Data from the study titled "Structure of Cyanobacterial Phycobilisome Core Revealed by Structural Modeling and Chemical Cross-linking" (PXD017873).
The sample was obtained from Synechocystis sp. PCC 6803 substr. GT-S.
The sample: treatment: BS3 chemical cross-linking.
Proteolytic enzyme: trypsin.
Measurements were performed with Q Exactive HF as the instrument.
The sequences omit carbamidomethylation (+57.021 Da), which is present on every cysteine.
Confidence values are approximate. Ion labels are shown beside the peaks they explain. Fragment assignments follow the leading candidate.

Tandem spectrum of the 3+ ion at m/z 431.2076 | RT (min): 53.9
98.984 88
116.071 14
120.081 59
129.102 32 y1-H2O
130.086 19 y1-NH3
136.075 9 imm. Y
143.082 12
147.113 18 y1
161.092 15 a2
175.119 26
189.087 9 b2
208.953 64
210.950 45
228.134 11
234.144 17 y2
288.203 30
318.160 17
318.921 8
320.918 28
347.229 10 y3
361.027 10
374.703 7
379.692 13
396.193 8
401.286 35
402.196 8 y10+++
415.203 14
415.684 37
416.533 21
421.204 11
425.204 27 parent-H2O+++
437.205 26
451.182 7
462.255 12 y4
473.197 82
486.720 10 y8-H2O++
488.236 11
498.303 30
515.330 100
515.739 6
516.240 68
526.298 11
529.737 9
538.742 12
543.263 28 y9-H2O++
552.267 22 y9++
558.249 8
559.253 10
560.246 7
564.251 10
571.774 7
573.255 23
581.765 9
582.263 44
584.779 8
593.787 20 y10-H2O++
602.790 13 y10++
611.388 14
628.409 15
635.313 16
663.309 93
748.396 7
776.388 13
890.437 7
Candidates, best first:
- STLVIYDDLSK plus a calcium ion in place of two protons (+37.947 Da), site not determined [probable]
Source protein: ATP synthase subunit alpha (atpA, P27179); Residues: 256-266; Observed mass: 1290.601 Da